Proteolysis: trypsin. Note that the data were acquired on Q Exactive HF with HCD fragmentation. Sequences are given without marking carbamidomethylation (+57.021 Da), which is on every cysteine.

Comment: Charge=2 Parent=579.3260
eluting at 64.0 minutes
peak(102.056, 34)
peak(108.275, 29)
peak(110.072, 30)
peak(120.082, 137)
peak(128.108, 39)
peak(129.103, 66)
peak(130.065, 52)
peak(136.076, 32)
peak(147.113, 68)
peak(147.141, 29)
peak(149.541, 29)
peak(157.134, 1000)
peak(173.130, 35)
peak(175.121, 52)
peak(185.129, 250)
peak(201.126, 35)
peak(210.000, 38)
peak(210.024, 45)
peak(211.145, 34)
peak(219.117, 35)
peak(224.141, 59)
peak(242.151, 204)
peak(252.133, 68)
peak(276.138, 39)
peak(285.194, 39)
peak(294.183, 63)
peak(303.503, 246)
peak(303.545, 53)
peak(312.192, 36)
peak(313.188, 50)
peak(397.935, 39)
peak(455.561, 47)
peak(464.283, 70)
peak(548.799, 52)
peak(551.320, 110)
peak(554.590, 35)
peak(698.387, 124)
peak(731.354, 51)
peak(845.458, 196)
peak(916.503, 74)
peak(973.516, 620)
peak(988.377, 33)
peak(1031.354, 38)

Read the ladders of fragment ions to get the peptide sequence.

With a charge of 2+, the precursor at m/z 579.3260 amounts to 1156.637 Da as a neutral molecule.

We read the y series from the C-terminus, starting from water plus a proton (19.018):
y1 147.113: +128.095 = K
y2 294.183: +147.070 = F
y4 464.283: +170.100 = possibly A + V, or G + L/I (order not shown)
y5 551.320: +87.037 = S
y6 698.387: +147.067 = F
y7 845.458: +147.071 = F
y8 916.503: +71.045 = A
y9 973.516: +57.013 = G
How far from the last y ion to MH+? 184.13 = possibly A + L/I (order not shown)

Start at 1.007 (a proton) and follow the b series from the N-terminus:
b2 185.129: +184.122 = possibly A + L/I (order not shown)
b3 242.151: +57.022 = G
b4 313.188: +71.037 = A

Partial sequence: [184.122 Da]GAFFS[170.100 Da]FK.

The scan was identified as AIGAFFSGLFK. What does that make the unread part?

184.122 Da is AI, whose residues add up to 184.121.
170.100 Da is GL, whose residues add up to 170.106.
The peptide's calculated mass is 1156.628 Da.

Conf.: 99%
Fragment assignments: 147.11 = y1; 294.18 = y2; 464.28 = y4; 551.32 = y5; 698.39 = y6; 845.46 = y7; 916.50 = y8; 973.52 = y9; 185.13 = b2; 242.15 = b3; 313.19 = b4; 129.10 = y1-H2O; 224.14 = b3-H2O; 157.13 = a2; 285.19 = a4; 120.08 = F immonium